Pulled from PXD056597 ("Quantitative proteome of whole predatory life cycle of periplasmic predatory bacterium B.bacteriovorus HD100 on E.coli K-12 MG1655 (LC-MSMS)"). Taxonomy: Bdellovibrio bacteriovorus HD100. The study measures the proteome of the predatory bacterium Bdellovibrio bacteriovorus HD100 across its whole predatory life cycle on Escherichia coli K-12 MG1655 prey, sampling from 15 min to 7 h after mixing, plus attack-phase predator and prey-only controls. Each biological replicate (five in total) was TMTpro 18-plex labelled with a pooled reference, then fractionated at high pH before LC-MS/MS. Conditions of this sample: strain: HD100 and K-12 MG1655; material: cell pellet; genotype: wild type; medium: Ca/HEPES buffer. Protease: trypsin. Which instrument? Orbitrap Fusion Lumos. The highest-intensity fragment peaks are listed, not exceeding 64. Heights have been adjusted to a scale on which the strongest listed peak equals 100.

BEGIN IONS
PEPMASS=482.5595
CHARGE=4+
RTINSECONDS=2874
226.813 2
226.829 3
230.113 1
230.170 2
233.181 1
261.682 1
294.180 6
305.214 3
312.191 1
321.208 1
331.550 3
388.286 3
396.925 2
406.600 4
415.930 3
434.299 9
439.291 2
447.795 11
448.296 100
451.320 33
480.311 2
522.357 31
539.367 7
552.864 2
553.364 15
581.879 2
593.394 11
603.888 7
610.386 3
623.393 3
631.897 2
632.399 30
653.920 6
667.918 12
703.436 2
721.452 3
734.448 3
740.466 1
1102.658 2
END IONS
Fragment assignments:
* 451.320 = y1+
* 522.357 = y2+
* 261.682 = y2++
* 593.394 = y3+
* 721.452 = y5+
* 448.296 = b3++
* 553.364 = b5++
* 603.888 = b6++
* 632.399 = b7++
* 667.918 = b8++
* 703.436 = b9++
* 439.291 = b3-H2O++
* 623.393 = b7-H2O++
* 230.113 = int(TGA)
* 294.180 = int(PLT-H2O)
* 312.191 = int(PLT)
* 305.214 = whole tag
Best hit: (tmtpro)-TGK(tmtpro)PLTGAAAK(tmtpro) (0.99)
Mods: a TMTpro tag on the N-terminus, a TMTpro tag on K3 and a TMTpro tag on K11; Chemical formula: C68[13C]21H154N16[15N]6O23; Calculated mass: 1926.2084 Da; Precursor mass error: +0.3 ppm; Share of listed intensity explained: 78%; Bond coverage: 7 of 10; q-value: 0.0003; Protein match: Uncharacterized protein (Bd1320, Q6MND8); Protein's organism: Bdellovibrio bacteriovorus; Observed mass: 1926.209 Da